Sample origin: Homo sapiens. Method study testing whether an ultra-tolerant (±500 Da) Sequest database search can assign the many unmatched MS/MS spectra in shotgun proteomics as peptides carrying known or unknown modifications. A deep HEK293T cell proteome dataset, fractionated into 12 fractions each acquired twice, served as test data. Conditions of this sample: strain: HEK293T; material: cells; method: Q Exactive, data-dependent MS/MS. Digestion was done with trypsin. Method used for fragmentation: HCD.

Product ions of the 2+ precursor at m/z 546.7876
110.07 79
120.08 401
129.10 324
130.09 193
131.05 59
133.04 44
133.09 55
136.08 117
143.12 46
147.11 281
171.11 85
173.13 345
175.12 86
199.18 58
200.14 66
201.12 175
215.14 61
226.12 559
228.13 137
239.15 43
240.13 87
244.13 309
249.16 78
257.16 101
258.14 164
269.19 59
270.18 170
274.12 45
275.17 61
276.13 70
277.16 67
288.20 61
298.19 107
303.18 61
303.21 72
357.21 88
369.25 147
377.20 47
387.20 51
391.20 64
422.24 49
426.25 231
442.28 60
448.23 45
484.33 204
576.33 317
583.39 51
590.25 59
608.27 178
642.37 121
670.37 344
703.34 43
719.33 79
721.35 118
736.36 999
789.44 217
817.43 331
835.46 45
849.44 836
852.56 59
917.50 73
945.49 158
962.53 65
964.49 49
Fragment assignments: y(1)-H2O = 129.10 | y(1)-NH3 = 130.09 | b(1) = 131.05 | imm C(cam) = 133.04 | y(1) = 147.11 | b(2)-H2O = 226.12 | b(2) = 244.13 | int(LC[Carbamidomethyl]) = 274.12 | y(2) = 303.21 | b(3) = 357.21 | int(ILC[Carbamidomethyl]) = 387.20 | y(4) = 576.33 | int(C[Carbamidomethyl]C[Carbamidomethyl]LR) = 590.25 | y(5)-NH3 = 719.33 | y(5) = 736.36 | y(6) = 849.44 | y(7)-NH3 = 945.49 | y(7) = 962.53
Hits:
1) [Carbamyl]-SILC[Carbamidomethyl]C[Carbamidomethyl]LRK: high
Mods: carbamylation on the N-terminus, carbamidomethylation on C4 and carbamidomethylation on C5
Molecular formula: C44H81N15O13S2
Source protein: Prostaglandin E synthase 3 (PTGES3, Q15185)
Taxon: Homo sapiens
Observed mass: 1091.561 Da
Order not shown by the fragments: C5-L6